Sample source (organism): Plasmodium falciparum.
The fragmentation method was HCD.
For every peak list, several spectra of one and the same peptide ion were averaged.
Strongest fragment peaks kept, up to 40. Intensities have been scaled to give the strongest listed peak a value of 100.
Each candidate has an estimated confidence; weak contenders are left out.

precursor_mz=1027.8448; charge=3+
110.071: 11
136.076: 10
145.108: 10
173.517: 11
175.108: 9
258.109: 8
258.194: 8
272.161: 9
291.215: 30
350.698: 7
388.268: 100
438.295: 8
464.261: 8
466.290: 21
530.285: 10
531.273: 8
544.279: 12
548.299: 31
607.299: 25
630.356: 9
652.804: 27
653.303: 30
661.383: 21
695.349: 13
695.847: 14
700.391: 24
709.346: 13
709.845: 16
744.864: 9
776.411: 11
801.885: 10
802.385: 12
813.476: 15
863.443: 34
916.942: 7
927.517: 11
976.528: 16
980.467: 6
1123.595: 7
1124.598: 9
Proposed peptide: (itraq4)-AIHYALNC(cam)C(cam)GLAGGVEQFISDIC(cam)PK(itraq4) [almost certain]
Modified residues: an iTRAQ 4-plex tag on the N-terminus, carbamidomethylation on C8, carbamidomethylation on C9, carbamidomethylation on C23 and an iTRAQ 4-plex tag on K25
Calculated monoisotopic mass: 3080.5126 Da
Intensity explained: 83%
Backbone bonds with an ion: 17 of 24
Residues whose order the peaks leave open: A1-H3, Y4-A5, C9-G10, V15-Q17
Marked peaks:
- 110.071: Imm-H
- 136.076: Imm-Y
- 145.108: whole tag
- 258.109: internal-EQ
- 291.215: y1
- 350.698: b5++
- 388.268: y2
- 438.295: a3
- 464.261: b7++
- 466.290: b3
- 530.285: y3-H2O
- 531.273: y3-NH3
- 544.279: b8++
- 548.299: y3
- 652.804: b10++
- 653.303: b10++ isotope
- 661.383: y4
- 700.391: b5
- 709.346: b11++
- 709.845: b11++ isotope
- 744.864: b12++
- 776.411: y5
- 801.885: b14++
- 802.385: b14++ isotope
- 813.476: b6
- 863.443: y6
- 927.517: b7
- 976.528: y7
- 1123.595: y8
- 1124.598: y8 isotope